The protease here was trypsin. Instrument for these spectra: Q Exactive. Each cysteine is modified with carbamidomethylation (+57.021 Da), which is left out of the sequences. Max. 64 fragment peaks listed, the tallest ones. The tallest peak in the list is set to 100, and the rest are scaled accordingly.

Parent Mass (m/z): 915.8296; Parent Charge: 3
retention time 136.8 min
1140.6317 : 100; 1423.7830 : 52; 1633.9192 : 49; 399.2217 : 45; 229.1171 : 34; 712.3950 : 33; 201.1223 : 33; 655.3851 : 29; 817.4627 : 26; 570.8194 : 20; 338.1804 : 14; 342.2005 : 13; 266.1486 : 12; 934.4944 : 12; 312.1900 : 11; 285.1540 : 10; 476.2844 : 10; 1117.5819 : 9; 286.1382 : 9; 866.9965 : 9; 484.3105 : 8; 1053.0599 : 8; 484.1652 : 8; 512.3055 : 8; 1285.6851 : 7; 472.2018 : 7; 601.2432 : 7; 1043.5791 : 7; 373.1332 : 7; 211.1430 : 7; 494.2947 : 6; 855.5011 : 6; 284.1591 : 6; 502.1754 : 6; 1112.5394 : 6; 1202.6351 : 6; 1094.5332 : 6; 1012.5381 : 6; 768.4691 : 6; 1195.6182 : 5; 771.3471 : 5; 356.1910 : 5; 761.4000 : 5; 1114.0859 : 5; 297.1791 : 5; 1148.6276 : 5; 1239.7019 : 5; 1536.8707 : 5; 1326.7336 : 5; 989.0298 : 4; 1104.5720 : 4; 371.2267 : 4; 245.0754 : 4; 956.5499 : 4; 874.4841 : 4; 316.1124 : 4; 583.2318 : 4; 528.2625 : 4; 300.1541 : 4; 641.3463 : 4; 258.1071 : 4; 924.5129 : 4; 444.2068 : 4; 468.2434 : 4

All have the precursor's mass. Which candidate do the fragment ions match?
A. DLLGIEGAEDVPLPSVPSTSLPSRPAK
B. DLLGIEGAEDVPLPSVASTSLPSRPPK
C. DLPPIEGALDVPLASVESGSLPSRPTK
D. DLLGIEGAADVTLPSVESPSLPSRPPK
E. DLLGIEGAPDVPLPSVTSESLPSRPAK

A fits best.

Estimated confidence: confident
Peak identities: y6 655.39; y7 768.47; y8 855.50; y9 956.55; y10 1043.58; y11 1140.63; y11++ 570.82; y12 1239.70; y13 1326.73; y14 1423.78; y14++ 712.40; y15 1536.87; y16 1633.92; y16++ 817.46; y17++ 867.00; y18++ 924.51; y19++ 989.03; y21++ 1053.06; y22++ 1117.58; y24++ 1202.64; b2 229.12; b3 342.20; b4 399.22; b5 512.31; b6 641.35; b11 1112.54; b5-H2O 494.29; b11-H2O 1094.53; a2 201.12; a4 371.23; a5 484.31; internal-PL 211.14; internal-ED 245.08; internal-EGA 258.11; internal-PSV-H2O 266.15; internal-PSV 284.16; internal-PST 286.14; internal-GIE 300.15; internal-AED 316.11; internal-GAED 373.13; internal-PSVPS 468.24